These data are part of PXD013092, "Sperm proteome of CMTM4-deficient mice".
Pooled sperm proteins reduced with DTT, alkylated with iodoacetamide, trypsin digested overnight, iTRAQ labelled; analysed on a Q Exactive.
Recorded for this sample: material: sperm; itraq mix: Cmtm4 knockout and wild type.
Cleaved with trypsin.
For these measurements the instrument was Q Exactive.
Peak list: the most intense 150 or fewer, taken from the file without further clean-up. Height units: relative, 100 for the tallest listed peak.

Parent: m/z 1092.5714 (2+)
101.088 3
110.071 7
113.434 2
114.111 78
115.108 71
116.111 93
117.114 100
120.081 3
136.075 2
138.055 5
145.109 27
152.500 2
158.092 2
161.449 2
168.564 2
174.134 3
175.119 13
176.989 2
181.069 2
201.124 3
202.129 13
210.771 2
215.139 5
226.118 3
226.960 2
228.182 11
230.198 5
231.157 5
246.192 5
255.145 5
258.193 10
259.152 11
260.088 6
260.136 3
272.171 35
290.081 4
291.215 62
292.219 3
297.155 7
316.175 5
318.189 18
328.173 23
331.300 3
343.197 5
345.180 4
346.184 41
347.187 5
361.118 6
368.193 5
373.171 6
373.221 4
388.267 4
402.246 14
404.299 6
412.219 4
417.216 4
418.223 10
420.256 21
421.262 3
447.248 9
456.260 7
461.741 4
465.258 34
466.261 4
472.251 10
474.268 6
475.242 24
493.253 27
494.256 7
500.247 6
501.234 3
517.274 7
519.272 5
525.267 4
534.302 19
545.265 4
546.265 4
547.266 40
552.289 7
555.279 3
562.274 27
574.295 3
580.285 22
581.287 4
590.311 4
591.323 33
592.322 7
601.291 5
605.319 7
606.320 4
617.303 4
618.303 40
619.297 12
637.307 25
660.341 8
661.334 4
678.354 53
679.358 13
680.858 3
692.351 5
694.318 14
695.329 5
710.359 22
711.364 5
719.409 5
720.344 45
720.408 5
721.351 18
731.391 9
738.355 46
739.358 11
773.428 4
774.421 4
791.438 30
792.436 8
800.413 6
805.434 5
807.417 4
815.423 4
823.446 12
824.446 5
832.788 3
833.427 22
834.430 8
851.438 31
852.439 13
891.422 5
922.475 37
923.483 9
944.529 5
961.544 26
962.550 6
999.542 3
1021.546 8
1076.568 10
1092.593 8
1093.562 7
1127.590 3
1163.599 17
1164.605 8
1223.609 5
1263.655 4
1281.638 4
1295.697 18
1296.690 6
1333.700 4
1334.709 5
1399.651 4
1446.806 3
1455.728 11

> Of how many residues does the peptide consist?
20 residues.

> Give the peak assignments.
  114.111 reporter ion
  115.108 reporter ion
  116.111 reporter ion
  117.114 reporter ion
  120.081 imm. F
  145.109 intact tag
  174.134 a(1)+
  201.124 internal LS
  202.129 b(1)+
  215.139 internal TL
  231.157 a(2)+
  259.152 b(2)+
  260.088 internal SDG
  291.215 y(1)+
  292.219 y(1)+ isotope
  318.189 a(3)+
  328.173 b(3)-H2O+
  343.197 internal GTLA
  346.184 b(3)+
  347.187 b(3)+ isotope
  373.171 internal AVSD
  402.246 y(2)-H2O+
  420.256 y(2)+
  421.262 y(2)+ isotope
  465.258 a(4)+
  466.261 a(4)+ isotope
  475.242 b(4)-H2O+
  493.253 b(4)+
  494.256 b(4)+ isotope
  517.274 y(3)-NH3+
  534.302 y(3)+
  552.289 a(5)+
  562.274 b(5)-H2O+
  574.295 y(4)-NH3+
  580.285 b(5)+
  581.287 b(5)+ isotope
  591.323 y(4)+
  592.322 y(4)+ isotope
  619.297 b(6)-H2O+
  637.307 b(6)+
  660.341 y(5)-H2O+
  661.334 y(5)-NH3+
  678.354 y(5)+
  679.358 y(5)+ isotope
  710.359 a(7)+
  711.364 a(7)+ isotope
  720.344 b(7)-H2O+
  721.351 b(7)-H2O+ isotope
  738.355 b(7)+
  739.358 b(7)+ isotope
  773.428 y(6)-H2O+
  774.421 y(14)++
  791.438 y(6)+
  792.436 y(6)+ isotope
  823.446 a(8)+
  824.446 a(8)+ isotope
  833.427 b(8)-H2O+
  834.430 b(8)-H2O+ isotope
  851.438 b(8)+
  852.439 b(8)+ isotope
  922.475 b(9)+
  923.483 b(9)+ isotope
  961.544 y(8)+
  962.550 y(8)+ isotope
  1021.546 b(10)+
  1076.568 y(9)+
  1163.599 y(10)+
  1164.605 y(10)+ isotope
  1223.609 b(12)+
  1333.700 y(12)+
  1334.709 y(12)+ isotope

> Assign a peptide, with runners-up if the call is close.
[iTRAQ4plex]-GGSFSGTLAVSDGLLSGNEK[iTRAQ4plex] 0.99

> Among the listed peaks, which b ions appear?
b1, b2, b3, b4, b5, b6, b7, b8, b9, b10 and b12.